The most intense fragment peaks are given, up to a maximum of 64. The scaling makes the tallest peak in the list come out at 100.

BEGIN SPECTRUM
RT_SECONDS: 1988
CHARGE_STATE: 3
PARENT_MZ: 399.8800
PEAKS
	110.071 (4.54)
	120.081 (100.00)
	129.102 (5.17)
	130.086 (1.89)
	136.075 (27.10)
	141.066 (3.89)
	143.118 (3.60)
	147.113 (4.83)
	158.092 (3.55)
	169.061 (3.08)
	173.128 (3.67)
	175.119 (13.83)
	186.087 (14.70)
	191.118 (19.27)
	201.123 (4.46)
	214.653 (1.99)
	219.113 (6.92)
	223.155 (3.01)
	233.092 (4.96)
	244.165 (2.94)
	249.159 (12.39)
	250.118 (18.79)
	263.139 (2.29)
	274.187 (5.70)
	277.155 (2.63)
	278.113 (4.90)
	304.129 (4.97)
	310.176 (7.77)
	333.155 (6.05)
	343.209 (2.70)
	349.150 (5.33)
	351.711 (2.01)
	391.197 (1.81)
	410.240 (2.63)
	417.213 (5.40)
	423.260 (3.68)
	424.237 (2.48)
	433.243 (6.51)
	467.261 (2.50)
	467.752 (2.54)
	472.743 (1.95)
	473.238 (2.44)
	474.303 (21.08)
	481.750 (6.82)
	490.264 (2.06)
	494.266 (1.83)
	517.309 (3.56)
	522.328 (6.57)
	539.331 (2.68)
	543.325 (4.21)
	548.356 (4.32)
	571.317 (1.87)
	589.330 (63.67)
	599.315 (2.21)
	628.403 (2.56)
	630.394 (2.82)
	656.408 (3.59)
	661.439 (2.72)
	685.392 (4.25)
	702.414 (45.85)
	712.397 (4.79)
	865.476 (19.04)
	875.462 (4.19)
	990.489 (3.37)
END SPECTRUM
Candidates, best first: {"FANYIDK[Lactyl]VR": "75%", "something else": "25%"}
Labelled peaks: 120.081 immonium F, 589.330 y4, 702.414 y5, 136.075 immonium Y, 474.303 y3, 191.118 a2, 865.476 y6, 250.118 int. NY-CO, 186.087 int. AN, 175.119 y1, 249.159 int. YI-CO, 219.113 b2, 481.750 y7-NH3++, 433.243 y6++, 333.155 b3, 274.187 y2, 349.150 int. ANY, 278.113 int. NY, 685.392 y5-NH3, 158.092 y1-NH3, 277.155 int. YI, 424.237 y6-H2O++, 599.315 prec++, 490.264 y7++, 351.711 y5++, 571.317 y4-H2O, 391.197 int. NYI

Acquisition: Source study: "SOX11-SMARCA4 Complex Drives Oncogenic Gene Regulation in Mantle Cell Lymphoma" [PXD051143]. organism=Homo sapiens. Experimental condition: strain: JVM2; material: nuclear protein extract; genotype: BioID2 only (control); treatment: doxycycline 0.1 ug/mL and biotin 50 uM; time: 24 h; extract: streptavidin pull-down of biotinylated proteins. Proteolysis was carried out with trypsin. Which instrument and fragmentation? Orbitrap Fusion Lumos and HCD.